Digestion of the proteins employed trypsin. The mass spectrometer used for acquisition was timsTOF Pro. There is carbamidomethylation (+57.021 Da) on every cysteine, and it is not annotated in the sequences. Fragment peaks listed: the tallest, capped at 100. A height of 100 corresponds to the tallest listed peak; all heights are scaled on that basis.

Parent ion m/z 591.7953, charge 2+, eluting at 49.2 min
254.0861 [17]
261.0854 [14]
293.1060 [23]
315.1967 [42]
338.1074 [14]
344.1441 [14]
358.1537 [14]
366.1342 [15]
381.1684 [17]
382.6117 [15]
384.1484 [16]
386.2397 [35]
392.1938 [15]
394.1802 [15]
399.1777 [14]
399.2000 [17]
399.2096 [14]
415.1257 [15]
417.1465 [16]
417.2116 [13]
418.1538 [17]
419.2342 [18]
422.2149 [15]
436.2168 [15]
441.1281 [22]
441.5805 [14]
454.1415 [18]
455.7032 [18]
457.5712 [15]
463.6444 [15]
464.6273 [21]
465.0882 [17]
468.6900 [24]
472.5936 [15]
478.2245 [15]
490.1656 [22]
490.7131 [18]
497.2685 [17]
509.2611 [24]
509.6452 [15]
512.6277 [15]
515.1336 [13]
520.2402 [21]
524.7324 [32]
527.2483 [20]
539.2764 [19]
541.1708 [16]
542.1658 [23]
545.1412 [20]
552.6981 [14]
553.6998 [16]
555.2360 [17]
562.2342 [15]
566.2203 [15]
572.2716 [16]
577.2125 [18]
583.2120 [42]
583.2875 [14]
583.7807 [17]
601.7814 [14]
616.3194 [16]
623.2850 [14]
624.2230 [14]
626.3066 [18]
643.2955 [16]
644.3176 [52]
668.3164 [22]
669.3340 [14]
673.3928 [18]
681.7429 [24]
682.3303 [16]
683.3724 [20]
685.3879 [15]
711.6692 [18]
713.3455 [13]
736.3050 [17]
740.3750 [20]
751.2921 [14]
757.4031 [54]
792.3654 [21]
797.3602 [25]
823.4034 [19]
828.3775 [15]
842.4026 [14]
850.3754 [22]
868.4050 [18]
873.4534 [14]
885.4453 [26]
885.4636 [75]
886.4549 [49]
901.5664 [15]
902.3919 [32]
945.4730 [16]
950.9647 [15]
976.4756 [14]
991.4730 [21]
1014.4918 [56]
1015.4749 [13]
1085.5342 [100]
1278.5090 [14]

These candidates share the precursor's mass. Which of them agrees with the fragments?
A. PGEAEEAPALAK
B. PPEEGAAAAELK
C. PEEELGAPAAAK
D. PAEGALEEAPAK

Select D (PAEGALEEAPAK). b and y ion matches: 1 for A, 2 for B, 1 for C and 11 for D.

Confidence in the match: very high, 99%
Peak identities: 315.1967 [y3], 386.2397 [y4], 644.3176 [y6], 757.4031 [y7], 885.4636 [y9], 1014.4918 [y10], 1085.5342 [y11], 539.2764 [b6], 668.3164 [b7], 797.3602 [b8], 868.4050 [b9], 497.2685 [y5-H2O], 626.3066 [y6-H2O], 740.3750 [y7-NH3], 850.3754 [b9-H2O], 583.2875 [prec-NH3++]